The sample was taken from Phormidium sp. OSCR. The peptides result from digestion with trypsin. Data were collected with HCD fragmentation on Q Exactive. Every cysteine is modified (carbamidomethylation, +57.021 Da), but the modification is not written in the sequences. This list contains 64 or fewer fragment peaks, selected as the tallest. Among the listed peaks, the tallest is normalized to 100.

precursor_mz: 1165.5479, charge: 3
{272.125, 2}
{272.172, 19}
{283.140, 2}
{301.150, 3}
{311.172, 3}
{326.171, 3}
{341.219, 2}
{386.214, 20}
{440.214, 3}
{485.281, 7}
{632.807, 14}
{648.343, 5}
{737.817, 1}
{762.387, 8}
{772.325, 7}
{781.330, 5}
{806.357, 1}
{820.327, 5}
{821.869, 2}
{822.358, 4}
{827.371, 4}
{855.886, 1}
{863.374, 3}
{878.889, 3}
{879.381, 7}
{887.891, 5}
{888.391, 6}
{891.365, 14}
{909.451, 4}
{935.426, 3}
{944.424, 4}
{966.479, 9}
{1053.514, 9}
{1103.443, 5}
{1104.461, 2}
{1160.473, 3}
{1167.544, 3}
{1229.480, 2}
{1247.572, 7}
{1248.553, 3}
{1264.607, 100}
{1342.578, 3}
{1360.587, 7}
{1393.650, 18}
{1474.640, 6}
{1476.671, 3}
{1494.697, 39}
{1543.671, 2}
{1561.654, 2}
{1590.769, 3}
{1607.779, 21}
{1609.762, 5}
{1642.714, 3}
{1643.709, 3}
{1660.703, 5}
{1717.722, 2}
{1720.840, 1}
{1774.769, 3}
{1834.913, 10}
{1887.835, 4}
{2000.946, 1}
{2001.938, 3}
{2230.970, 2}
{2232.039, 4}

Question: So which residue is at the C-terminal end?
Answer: Arginine (R)

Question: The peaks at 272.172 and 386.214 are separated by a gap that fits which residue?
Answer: Difference 114.042, in line with asparagine (N) (residue mass 114.043).

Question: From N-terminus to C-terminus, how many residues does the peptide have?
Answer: Residues: 33.

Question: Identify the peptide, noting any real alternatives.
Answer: AAEYM[Oxidation]THAPN[Deamidated]GSINSVGGIITEPNSGFNYVNPR (0.95)

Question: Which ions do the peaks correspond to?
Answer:
272.172: y2
386.214: y3
485.281: y4
648.343: y5
762.387: y6
909.451: y7
966.479: y8
1053.514: y9
1167.544: y10
1264.607: y11
632.807: y11 2+
1393.650: y12
1494.697: y13
1607.779: y14
1720.840: y15
1834.913: y17
272.125: b3
820.327: b7
891.365: b8
1103.443: b10
1160.473: b11
1360.587: b13
1474.640: b14
737.817: b14 2+
1561.654: b15
781.330: b15 2+
1660.703: b16
1717.722: b17
1774.769: b18
887.891: b18 2+
1887.835: b19
944.424: b19 2+
2000.946: b20
1247.572: y11-NH3
1476.671: y13-H2O
1590.769: y14-NH3
827.371: b8-CH4SO
1229.480: b12-H2O
1342.578: b13-H2O
772.325: b15-H2O 2+
1642.714: b16-H2O
1643.709: b16-NH3
821.869: b16-H2O 2+
822.358: b16-NH3 2+
878.889: b18-H2O 2+
879.381: b18-NH3 2+
935.426: b19-H2O 2+
863.374: a8
283.140: int(NSV-H2O)
301.150: int(NSV)
311.172: int(VNP)
341.219: int(GGII)
888.391: b18 2+ M+1
2001.938: b20 M+1

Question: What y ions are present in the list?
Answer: y2, y3, y4, y5, y6, y7, y8, y9, y10, y11, y12, y13, y14, y15 and y17.